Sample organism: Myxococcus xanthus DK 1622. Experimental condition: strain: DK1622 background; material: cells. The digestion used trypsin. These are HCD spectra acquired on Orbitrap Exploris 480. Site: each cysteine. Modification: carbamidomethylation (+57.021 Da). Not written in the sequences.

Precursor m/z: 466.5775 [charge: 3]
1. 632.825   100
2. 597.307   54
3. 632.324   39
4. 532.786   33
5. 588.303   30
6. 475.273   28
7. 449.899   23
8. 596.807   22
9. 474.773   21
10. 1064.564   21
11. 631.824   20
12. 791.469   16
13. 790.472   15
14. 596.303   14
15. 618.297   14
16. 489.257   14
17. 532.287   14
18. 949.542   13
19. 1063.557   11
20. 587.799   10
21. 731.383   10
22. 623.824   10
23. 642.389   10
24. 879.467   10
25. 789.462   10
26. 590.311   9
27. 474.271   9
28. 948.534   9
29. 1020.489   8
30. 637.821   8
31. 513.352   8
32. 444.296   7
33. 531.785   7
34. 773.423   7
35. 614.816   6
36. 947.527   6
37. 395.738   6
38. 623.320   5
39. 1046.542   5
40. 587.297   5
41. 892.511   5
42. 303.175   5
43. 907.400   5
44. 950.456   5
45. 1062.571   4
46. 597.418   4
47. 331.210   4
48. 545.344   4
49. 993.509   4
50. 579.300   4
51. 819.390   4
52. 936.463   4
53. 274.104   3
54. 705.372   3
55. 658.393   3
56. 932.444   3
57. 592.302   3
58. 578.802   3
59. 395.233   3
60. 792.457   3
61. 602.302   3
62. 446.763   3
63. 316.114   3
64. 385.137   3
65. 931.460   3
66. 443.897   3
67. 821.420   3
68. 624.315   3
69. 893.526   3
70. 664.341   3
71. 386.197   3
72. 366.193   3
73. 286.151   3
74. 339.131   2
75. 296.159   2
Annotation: 331.210 -> y3; 444.296 -> y4; 545.344 -> y5; 879.467 -> y8; 532.786 -> y10^2; 590.311 -> y11^2
Assignment: AFDGKGNYTLGVR, probability 90%
Formula: C62H96N18O19 | Precursor mass error: +0.5 ppm | Intensity explained: 9% | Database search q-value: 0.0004 | Protein: Large ribosomal subunit protein uL5 (rplE, Q1D763) | Location: 116-128 | Observed mass: 1396.711 Da